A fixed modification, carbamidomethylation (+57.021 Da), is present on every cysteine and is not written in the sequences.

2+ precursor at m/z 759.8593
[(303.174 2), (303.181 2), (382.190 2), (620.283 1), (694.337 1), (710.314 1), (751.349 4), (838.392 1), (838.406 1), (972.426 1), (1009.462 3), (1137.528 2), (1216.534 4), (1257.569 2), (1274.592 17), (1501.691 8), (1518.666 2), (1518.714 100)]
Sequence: MIHQGNKYEDQR [very high, 99%]
PTMs: none
Error: -0.3 ppm
Explained intensity: 90%
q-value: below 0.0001
Annotation: y2 (303.174); b3 (382.190); y11 2+ (694.337); y5 (710.314); prec-NH3 2+ (751.349); y6 (838.406); y8 (1009.462); y9 (1137.528); b10 (1216.534); y10-NH3 (1257.569); y10 (1274.592); prec (1518.714)

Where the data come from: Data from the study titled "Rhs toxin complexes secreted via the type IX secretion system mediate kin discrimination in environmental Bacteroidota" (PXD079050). Sample species: Chryseobacterium nematophagum. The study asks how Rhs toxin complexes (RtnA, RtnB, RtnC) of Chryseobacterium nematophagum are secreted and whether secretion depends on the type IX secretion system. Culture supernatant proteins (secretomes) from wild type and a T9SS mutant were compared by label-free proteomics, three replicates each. Overnight culture supernatants were filtered and proteins precipitated with TCA, then digested with trypsin by FASP. Peptides were run by nanoLC on a C18 Aurora column coupled to a timsTOF HT in DDA-PASEF mode. Sample conditions: material: culture supernatant (secreted proteins); genotype: wild type; time: overnight culture; extract: TCA precipitation. Protease used: trypsin. Instrument used: timsTOF HT.